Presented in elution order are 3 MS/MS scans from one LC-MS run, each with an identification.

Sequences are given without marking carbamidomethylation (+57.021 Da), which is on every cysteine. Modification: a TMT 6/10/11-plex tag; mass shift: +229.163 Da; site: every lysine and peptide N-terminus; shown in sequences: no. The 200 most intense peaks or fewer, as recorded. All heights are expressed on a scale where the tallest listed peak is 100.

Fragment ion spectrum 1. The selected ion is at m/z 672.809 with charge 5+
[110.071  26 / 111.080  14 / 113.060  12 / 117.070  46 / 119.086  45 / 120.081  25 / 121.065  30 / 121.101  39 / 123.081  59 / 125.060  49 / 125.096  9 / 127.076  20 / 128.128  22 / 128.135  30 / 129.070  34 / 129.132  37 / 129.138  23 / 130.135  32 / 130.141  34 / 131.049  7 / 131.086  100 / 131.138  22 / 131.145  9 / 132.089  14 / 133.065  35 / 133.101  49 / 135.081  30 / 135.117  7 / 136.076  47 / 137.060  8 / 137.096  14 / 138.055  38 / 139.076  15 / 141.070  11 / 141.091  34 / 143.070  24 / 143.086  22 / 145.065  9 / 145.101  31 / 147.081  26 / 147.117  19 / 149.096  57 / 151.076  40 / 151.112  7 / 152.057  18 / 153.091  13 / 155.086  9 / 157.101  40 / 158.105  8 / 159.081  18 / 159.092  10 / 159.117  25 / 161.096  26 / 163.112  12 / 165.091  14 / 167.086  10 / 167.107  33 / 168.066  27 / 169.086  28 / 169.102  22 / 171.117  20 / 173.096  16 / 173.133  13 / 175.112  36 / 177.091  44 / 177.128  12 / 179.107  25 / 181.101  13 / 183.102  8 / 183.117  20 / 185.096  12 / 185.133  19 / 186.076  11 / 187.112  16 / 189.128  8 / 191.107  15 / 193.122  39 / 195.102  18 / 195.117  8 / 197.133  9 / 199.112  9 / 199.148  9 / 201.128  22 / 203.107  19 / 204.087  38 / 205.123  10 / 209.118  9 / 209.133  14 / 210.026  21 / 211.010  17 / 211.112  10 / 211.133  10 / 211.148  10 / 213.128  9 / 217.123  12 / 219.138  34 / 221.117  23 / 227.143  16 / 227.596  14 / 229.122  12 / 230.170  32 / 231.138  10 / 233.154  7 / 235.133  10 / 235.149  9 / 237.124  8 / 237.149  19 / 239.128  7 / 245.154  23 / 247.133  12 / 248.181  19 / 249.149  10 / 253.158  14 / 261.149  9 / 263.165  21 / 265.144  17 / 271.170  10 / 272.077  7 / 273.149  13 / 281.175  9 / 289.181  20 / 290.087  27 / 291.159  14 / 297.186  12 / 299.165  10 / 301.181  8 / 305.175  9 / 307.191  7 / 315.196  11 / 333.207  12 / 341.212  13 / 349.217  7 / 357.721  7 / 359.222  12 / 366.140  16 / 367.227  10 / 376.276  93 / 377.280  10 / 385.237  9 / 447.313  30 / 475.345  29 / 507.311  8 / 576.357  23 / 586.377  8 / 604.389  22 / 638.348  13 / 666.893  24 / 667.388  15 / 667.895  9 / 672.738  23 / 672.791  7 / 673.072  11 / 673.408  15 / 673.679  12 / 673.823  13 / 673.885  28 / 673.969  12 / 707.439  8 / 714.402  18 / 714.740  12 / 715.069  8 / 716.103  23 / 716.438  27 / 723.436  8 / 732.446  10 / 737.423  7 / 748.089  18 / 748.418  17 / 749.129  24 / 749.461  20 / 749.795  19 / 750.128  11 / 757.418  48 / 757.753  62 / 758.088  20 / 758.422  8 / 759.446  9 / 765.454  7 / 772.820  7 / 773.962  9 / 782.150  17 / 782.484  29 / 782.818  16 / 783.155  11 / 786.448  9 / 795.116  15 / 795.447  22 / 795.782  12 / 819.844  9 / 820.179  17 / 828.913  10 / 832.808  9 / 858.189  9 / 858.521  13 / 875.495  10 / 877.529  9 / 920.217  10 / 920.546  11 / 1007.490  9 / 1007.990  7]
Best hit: SLTLDTKDLTIEKVVINGQEVK, probability 0.90
Fragment annotation:
128.128 → reporter
128.135 → reporter
129.132 → reporter
129.138 → reporter
130.135 → reporter
130.141 → reporter
131.138 → reporter
131.145 → reporter
230.170 → intact tag
357.721 → y4-H2O(2+)
376.276 → y1
377.280 → y1 13C
475.345 → y2
586.377 → y3-H2O
604.389 → y3
666.893 → b8(2+)
667.388 → b8(2+) 13C
667.895 → b8(2+) 13C2
716.103 → b13(3+)
716.438 → b13(3+) 13C
723.436 → b9(2+)
732.446 → y4
749.129 → b14(3+)
749.461 → b14(3+) 13C
749.795 → b14(3+) 13C2
750.128 → b14(3+) 13C3
759.446 → b5
773.962 → b10(2+)
782.150 → b15(3+)
782.484 → b15(3+) 13C
782.818 → b15(3+) 13C2
783.155 → b15(3+) 13C3
819.844 → b16(3+)
820.179 → b16(3+) 13C

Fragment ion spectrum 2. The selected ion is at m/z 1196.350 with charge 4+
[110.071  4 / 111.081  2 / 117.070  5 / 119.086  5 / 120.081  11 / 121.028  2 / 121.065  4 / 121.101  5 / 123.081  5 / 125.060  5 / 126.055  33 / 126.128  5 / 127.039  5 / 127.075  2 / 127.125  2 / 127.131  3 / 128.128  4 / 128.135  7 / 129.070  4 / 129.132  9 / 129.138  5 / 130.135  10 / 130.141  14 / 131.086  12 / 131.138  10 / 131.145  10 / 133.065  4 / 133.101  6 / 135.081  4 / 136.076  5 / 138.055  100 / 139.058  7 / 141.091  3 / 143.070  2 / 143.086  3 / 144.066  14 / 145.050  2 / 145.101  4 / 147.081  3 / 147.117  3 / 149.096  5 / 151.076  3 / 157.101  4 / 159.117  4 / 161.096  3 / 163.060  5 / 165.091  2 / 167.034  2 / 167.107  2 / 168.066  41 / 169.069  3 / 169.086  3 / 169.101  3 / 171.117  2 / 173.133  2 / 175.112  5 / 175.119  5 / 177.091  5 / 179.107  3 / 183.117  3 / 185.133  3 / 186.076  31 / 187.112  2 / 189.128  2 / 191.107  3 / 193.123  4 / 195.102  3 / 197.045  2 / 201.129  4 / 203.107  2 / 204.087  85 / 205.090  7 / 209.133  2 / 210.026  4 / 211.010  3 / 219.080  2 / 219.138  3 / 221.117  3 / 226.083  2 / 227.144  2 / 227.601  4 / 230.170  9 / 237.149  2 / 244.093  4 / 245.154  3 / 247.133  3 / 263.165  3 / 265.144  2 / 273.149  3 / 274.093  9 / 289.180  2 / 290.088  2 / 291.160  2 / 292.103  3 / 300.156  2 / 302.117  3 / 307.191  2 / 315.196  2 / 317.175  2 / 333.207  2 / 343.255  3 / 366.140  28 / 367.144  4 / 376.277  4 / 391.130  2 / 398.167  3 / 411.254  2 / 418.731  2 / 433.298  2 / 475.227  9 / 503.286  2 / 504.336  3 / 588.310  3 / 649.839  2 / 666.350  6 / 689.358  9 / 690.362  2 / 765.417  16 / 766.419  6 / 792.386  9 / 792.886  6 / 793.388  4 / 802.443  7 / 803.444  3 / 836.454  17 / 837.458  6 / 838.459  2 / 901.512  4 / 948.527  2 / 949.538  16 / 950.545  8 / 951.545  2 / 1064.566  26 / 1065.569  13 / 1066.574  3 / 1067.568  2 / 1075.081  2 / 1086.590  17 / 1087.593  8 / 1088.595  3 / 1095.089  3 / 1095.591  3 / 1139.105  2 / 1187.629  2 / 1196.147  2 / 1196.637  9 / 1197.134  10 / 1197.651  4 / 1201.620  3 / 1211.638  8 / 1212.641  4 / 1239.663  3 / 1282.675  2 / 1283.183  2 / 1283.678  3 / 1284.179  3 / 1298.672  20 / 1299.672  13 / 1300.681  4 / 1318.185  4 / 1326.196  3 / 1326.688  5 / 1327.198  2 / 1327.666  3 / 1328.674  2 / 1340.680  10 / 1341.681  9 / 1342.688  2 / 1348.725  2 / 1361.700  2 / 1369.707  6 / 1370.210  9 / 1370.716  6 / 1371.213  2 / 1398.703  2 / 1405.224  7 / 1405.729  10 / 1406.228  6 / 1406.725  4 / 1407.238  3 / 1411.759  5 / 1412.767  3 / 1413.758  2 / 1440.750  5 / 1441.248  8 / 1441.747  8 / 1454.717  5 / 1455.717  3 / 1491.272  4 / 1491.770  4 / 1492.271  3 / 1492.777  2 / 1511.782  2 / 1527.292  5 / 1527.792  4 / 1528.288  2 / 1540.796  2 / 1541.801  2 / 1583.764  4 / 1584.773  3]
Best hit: LCYVALDFENEM[Oxidation]ATAASSSSLEKSYELPDGQVITIGNER, probability 0.99
Fragment annotation:
120.081 → immonium F
126.128 → reporter
127.125 → reporter
127.131 → reporter
128.128 → reporter
128.135 → reporter
129.132 → reporter
129.138 → reporter
130.135 → reporter
130.141 → reporter
131.138 → reporter
131.145 → reporter
136.076 → immonium Y
175.119 → y1
230.170 → intact tag
300.156 → internal ALD
343.255 → b1
391.130 → internal NEM[Oxidation]
398.167 → internal PDGQ
475.227 → y4
503.286 → b2
588.310 → y5
649.839 → y12(2+)
666.350 → b3
689.358 → y6
690.362 → y6 13C
765.417 → b4
766.419 → b4 13C
802.443 → y7
803.444 → y7 13C
836.454 → b5
837.458 → b5 13C
838.459 → b5 13C2
901.512 → y8
949.538 → b6
950.545 → b6 13C
951.545 → b6 13C2
1064.566 → b7
1065.569 → b7 13C
1066.574 → b7 13C2
1086.590 → y10
1087.593 → y10 13C
1088.595 → y10 13C2
1139.105 → y18(2+)
1201.620 → y11
1211.638 → b8
1212.641 → b8 13C
1282.675 → y21(2+)
1283.183 → y21(2+) 13C
1283.678 → y21(2+) 13C2
1284.179 → y21(2+) 13C3
1298.672 → y12
1299.672 → y12 13C
1300.681 → y12 13C2
1326.196 → y22(2+)
1326.688 → y22(2+) 13C
1327.198 → y22(2+) 13C2
1340.680 → b9
1341.681 → b9 13C
1342.688 → b9 13C2
1369.707 → y23(2+)
1370.210 → y23(2+) 13C
1370.716 → y23(2+) 13C2
1371.213 → y23(2+) 13C3
1405.224 → y24(2+)
1405.729 → y24(2+) 13C
1406.228 → y24(2+) 13C2
1406.725 → y24(2+) 13C3
1411.759 → y13
1412.767 → y13 13C
1413.758 → y13 13C2
1440.750 → y25(2+)
1441.248 → y25(2+) 13C
1441.747 → y25(2+) 13C2
1454.717 → b10
1455.717 → b10 13C
1491.272 → y26(2+)
1491.770 → y26(2+) 13C
1492.271 → y26(2+) 13C2
1492.777 → y26(2+) 13C3
1540.796 → y14
1541.801 → y14 13C
1583.764 → b11
1584.773 → b11 13C

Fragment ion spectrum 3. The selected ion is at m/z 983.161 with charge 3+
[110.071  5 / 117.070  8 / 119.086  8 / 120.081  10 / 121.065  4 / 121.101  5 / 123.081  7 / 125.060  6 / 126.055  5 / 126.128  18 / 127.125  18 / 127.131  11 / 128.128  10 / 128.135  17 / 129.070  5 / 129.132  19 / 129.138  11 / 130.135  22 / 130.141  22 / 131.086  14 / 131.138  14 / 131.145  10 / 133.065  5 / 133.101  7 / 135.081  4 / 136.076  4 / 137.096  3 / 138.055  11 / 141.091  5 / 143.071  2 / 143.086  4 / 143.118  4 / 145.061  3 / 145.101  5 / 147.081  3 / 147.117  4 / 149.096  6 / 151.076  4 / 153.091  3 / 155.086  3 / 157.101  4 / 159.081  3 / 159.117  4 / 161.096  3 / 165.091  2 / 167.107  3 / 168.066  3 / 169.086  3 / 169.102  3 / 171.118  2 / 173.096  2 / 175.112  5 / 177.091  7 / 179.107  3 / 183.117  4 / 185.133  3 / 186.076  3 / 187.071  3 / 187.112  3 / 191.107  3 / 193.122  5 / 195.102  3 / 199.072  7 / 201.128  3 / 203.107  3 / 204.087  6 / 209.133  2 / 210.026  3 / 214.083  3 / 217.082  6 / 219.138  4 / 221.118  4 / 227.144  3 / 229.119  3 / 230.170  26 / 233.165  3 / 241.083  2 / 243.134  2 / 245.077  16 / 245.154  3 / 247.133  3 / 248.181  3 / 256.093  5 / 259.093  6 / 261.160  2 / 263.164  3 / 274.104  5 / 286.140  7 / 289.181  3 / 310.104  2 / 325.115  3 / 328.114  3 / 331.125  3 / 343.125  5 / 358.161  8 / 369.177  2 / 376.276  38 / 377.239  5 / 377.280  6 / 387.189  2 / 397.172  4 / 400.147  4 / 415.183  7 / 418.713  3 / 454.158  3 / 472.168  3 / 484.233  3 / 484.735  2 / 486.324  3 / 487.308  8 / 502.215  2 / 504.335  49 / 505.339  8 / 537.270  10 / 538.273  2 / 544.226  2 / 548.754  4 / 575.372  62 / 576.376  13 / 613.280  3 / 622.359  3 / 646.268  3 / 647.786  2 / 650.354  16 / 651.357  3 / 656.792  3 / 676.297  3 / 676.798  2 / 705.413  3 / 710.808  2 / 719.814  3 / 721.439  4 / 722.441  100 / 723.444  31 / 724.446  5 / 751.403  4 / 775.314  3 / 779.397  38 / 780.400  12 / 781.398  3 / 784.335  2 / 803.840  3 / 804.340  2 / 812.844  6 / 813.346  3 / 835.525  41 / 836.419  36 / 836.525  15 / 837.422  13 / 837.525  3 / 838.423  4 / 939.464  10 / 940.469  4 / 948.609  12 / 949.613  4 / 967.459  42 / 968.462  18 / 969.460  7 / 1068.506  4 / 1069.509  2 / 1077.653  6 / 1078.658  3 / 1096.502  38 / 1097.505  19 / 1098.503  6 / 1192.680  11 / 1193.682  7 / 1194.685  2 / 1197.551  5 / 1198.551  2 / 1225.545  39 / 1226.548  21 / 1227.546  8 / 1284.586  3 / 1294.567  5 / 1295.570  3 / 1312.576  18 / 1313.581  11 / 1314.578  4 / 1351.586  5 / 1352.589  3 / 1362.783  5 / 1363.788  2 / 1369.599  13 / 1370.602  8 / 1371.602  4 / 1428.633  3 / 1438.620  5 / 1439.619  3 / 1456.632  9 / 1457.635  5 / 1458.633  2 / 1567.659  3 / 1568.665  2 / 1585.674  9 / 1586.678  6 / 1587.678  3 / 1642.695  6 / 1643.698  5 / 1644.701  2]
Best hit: FCLEGMEESGSEGLDELIFAQK, probability 0.99
Fragment annotation:
120.081 → immonium F
126.128 → reporter
127.125 → reporter
127.131 → reporter
128.128 → reporter
128.135 → reporter
129.132 → reporter
129.138 → reporter
130.135 → reporter
130.141 → reporter
131.138 → reporter
131.145 → reporter
145.061 → internal SG
187.071 → internal EG
199.072 → internal ES-H2O
217.082 → internal ES
229.119 → internal LD
230.170 → intact tag
233.165 → internal IF-CO
241.083 → internal EE-H2O
243.134 → internal LE
245.077 → internal DE
256.093 → internal ESG-H2O
259.093 → internal EE
261.160 → internal IF
274.104 → internal ESG
286.140 → internal GLD
331.125 → internal GSEG
358.161 → internal LDE
376.276 → y1
377.239 → b1
377.280 → y1 13C
387.189 → internal SEGL
415.183 → internal EGLD
486.324 → y2-H2O
487.308 → y2-NH3
504.335 → y2
505.339 → y2 13C
537.270 → b2
538.273 → b2 13C
575.372 → y3
576.376 → y3 13C
622.359 → a3
650.354 → b3
651.357 → b3 13C
705.413 → y4-NH3
722.441 → y4
723.444 → y4 13C
724.446 → y4 13C2
751.403 → a4
779.397 → b4
780.400 → b4 13C
781.398 → b4 13C2
835.525 → y5
836.419 → b5
836.525 → y5 13C
837.422 → b5 13C
837.525 → y5 13C2
838.423 → b5 13C2
939.464 → a6
940.469 → a6 13C
948.609 → y6
949.613 → y6 13C
967.459 → b6
968.462 → b6 13C
969.460 → b6 13C2
1068.506 → a7
1069.509 → a7 13C
1077.653 → y7
1078.658 → y7 13C
1096.502 → b7
1097.505 → b7 13C
1098.503 → b7 13C2
1192.680 → y8
1193.682 → y8 13C
1194.685 → y8 13C2
1197.551 → a8
1198.551 → a8 13C
1225.545 → b8
1226.548 → b8 13C
1227.546 → b8 13C2
1284.586 → a9
1294.567 → b9-H2O
1295.570 → b9-H2O 13C
1312.576 → b9
1313.581 → b9 13C
1314.578 → b9 13C2
1351.586 → b10-H2O
1352.589 → b10-H2O 13C
1362.783 → y10
1363.788 → y10 13C
1369.599 → b10
1370.602 → b10 13C
1371.602 → b10 13C2
1428.633 → a11
1438.620 → b11-H2O
1439.619 → b11-H2O 13C
1456.632 → b11
1457.635 → b11 13C
1458.633 → b11 13C2
1567.659 → b12-H2O
1568.665 → b12-H2O 13C
1585.674 → b12
1586.678 → b12 13C
1587.678 → b12 13C2
1642.695 → b13
1643.698 → b13 13C
1644.701 → b13 13C2

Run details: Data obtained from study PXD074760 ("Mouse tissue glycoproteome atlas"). The biological material was derived from Mus musculus. The sample: strain: C57BL/6N; material: small intestine; extract: glycopeptide enriched (ZIC-HILIC); sex: 5 male and 5 female mice plus pooled reference in one TMT set. The protein sample was treated with trypsin for digestion. Fragmentation by HCD; spectra measured on Orbitrap Exploris 240.